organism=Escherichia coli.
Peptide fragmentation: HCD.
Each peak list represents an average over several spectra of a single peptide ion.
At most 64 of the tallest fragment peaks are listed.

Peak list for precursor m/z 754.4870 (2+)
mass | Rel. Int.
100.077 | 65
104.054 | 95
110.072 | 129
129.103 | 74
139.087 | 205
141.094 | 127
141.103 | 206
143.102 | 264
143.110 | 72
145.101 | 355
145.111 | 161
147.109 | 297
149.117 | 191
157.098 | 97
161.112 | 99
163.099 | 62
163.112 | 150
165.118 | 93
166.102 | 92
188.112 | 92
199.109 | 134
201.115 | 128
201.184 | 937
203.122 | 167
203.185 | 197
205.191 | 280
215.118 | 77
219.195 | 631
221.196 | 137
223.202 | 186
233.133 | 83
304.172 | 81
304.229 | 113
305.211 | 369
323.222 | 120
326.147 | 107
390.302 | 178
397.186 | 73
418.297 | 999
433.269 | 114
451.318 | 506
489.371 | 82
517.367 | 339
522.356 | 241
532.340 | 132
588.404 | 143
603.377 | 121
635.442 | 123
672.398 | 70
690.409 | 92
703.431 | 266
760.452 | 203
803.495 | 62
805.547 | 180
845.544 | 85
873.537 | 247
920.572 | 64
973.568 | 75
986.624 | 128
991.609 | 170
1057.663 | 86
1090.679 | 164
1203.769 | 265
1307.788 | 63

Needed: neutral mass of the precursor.
1506.959 Da, calculated as (m/z − 1.00728) × 2.

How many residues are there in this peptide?
9 residues long.

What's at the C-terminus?
It is lysine (K).

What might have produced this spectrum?
* (+304.21)-LVADGLLAK(+304.21), 99%

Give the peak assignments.
451.318 y1, 522.356 y2, 635.442 y3, 805.547 y5, 920.572 y6, 991.609 y7, 1090.679 y8, 418.297 b1, 517.367 b2, 588.404 b3, 703.431 b4, 760.452 b5, 873.537 b6, 986.624 b7, 1057.663 b8, 390.302 a1, 489.371 a2, 845.544 a6, 305.211 tag ion

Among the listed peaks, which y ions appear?
y1, y2, y3, y5, y6, y7 and y8.

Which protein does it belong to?
Phytase AppA (appA, P07102), residues 88 to 96.

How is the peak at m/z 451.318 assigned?
m/z 451.318 represents y1, namely the last residue (K), charge 1+.